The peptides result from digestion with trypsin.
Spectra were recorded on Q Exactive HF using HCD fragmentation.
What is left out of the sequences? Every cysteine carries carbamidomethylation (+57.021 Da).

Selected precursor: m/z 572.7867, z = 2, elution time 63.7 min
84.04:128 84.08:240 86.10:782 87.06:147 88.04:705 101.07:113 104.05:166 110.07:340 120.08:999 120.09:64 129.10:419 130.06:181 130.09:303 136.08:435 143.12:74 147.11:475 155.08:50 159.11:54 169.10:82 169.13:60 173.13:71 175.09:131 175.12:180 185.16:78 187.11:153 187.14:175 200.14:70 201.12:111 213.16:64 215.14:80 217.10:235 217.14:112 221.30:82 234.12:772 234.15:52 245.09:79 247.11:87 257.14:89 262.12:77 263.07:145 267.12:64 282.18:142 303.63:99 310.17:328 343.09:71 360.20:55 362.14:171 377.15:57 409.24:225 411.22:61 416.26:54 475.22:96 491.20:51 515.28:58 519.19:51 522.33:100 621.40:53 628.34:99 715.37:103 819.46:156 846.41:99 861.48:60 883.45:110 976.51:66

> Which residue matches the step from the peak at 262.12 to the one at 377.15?
The gap comes to 115.03. The residue that fits is aspartate (D), residue mass 115.03.

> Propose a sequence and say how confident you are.
NFDM[Oxidation]VIVYK (confidence 99%)

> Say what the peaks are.
y1 147.11, y2 310.17, y3 409.24, y4 522.33, y5 621.40, y7 883.45, b2 262.12, b3 377.15, y1-H2O 129.10, y1-NH3 130.09, y7-CH4SO 819.46, b2-NH3 245.09, a1 87.06, a2 234.12, int VI-CO 185.16, int VI 213.16, int M[Oxidation]V 247.11, int DM[Oxidation] 263.07, int DM[Oxidation]V 362.14, imm K-NH3 84.08, imm L/I 86.10, imm D 88.04, imm M 104.05, imm F 120.08, imm Y 136.08

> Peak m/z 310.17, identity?
m/z 310.17: y2, the last 2 residues (YK), charge 1+.